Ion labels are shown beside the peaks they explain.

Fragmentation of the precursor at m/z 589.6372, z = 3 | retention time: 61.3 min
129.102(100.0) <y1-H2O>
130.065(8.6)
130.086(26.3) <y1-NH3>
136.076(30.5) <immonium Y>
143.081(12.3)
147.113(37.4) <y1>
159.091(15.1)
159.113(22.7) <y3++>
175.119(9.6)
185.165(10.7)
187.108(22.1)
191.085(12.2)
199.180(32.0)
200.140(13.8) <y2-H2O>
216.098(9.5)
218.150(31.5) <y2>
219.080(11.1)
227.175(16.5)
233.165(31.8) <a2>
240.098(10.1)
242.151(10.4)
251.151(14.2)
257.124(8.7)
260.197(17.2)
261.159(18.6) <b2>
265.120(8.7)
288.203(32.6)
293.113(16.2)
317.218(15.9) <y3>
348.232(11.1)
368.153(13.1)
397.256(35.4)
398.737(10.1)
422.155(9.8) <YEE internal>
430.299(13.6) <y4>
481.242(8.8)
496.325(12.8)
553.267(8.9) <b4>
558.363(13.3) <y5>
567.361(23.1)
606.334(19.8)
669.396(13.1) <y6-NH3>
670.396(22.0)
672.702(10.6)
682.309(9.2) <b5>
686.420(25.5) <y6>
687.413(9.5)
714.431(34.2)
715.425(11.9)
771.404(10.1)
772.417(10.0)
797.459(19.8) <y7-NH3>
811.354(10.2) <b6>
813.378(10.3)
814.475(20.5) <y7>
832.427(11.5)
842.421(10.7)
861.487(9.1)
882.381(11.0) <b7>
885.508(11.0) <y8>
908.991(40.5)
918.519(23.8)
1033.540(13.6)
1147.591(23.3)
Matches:
#1 FLYEEEAAQQQLVAK, firm
Elemental formula: C80H123N19O26
Theoretical neutral mass: 1765.8887 Da
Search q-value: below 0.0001
Stretches of unproven order: F1-L2, Y3-E4
Probable second peptide in the scan: VSMSSQNDGFFAVHLK [z=3] - b2 187.108, y2 260.197, y3 397.256, y4 496.325, y5 567.361, y6 714.431, y8 918.519, y9 1033.540, y10 1147.591

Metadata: The biological material was derived from Mus musculus. Sample details: strain: NRAS-mutated mouse melanoma cells; material: cultured melanoma cells; medium: HAM F-12 with 10% fetal bovine serum; extract: anti-ARAF immunoprecipitation, on-bead tryptic digest. Digestion was done with trypsin. Instrument = Q Exactive HF-X; fragmentation = HCD.